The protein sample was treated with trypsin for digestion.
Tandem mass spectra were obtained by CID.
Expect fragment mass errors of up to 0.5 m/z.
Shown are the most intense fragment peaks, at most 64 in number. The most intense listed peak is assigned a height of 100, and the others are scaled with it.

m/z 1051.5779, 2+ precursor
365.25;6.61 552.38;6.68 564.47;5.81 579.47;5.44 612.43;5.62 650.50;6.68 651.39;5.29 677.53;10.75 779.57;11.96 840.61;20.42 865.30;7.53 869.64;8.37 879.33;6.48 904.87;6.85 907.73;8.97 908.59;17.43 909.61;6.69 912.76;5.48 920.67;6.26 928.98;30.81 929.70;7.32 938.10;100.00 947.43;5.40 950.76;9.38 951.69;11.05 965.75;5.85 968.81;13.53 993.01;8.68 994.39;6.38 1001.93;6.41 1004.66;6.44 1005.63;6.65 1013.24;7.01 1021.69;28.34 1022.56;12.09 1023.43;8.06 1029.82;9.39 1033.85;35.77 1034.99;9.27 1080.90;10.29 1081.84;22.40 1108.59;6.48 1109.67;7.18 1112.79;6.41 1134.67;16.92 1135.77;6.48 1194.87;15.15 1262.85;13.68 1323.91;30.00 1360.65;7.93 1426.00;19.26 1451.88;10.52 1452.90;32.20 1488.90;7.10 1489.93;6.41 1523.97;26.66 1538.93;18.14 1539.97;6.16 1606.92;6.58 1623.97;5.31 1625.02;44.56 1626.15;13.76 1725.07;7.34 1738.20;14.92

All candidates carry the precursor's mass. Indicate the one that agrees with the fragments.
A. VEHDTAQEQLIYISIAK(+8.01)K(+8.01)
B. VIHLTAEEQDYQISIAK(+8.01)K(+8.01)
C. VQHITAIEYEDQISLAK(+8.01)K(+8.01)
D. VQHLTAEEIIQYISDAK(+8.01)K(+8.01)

Option D, VQHLTAEEIIQYISDAK(+8.01)K(+8.01). b and y ions matched to peaks: 2 for A, 6 for B, 10 for C and 24 for D.

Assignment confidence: very strong, 99%
Marked peaks: b3 (365.25); y5 (564.47); b5 (579.47); b6 (650.50); y6 (677.53); b7 (779.57); y7 (840.61); y15(2+) (869.64); b8 (908.59); b8 13C (909.61); y16(2+) (938.10); y8-H2O (950.76); y8-NH3 (951.69); y8 (968.81); b9-NH3 (1004.66); b9 (1021.69); b9 13C (1022.56); y9 (1081.84); b10 (1134.67); b10 13C (1135.77); y10 (1194.87); b11 (1262.85); y11 (1323.91); b12 (1426.00); y12 (1452.90); y13 (1523.97); b13 (1538.93); b13 13C (1539.97); y14-H2O (1606.92); y14 (1625.02); y14 13C (1626.15); y15 (1738.20)